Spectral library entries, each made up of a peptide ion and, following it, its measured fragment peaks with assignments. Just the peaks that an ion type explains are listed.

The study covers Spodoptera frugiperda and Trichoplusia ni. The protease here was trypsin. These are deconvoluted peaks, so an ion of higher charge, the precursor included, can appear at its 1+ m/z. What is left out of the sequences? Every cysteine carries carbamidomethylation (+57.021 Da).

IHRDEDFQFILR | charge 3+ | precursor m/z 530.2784
1475.748 | 81 y11 / 913.417 | 22 b7 / 823.483 | 11 y6 / 766.350 | 45 b6
729.862 | 9 y11-NH3 2+ / 676.416 | 46 y5 / 548.357 | 100 y4 / 521.246 | 17 b8 2+
457.214 | 11 b7 2+ / 401.286 | 41 y3 / 383.679 | 28 b6 2+ / 288.204 | 15 y2
271.177 | 12 y2-NH3 / 251.150 | 9 b2 / 175.119 | 28 y1 / 120.081 | 49 immonium F
Probability: 0.99

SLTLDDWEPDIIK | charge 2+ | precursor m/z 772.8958
1344.670 | 35 y11 / 1243.623 | 37 y10 / 1130.538 | 100 y9 / 1112.528 | 4 y9-H2O
1015.515 | 37 y8 / 960.435 | 2 b8 / 942.424 | 2 b8-H2O / 900.484 | 34 y7
714.407 | 16 y6 / 696.396 | 8 y6-H2O / 585.362 | 100 y5 / 546.186 | 5 int(DDWE)
488.307 | 2 y4 / 445.195 | 5 int(TLDD) / 439.256 | 9 int(PDII) / 417.140 | 2 int(DDW)
397.246 | 7 b4-H2O / 373.281 | 9 y3 / 344.146 | 4 int(LDD) / 330.167 | 8 int(TLD)
326.171 | 26 int(PDI) / 316.130 | 4 int(WE) / 302.171 | 32 b3 / 302.114 | 2 int(DW)
284.161 | 36 b3-H2O / 260.197 | 14 y2 / 215.140 | 13 int(LT) / 213.087 | 8 int(PD)
201.124 | 40 b2 / 197.129 | 2 int(LT-H2O) / 187.144 | 34 int(LT-CO) / 173.129 | 66 a2
159.092 | 8 immonium W / 147.113 | 11 y1 / 130.086 | 5 y1-NH3 / 129.102 | 5 y1-H2O
Probability: 0.99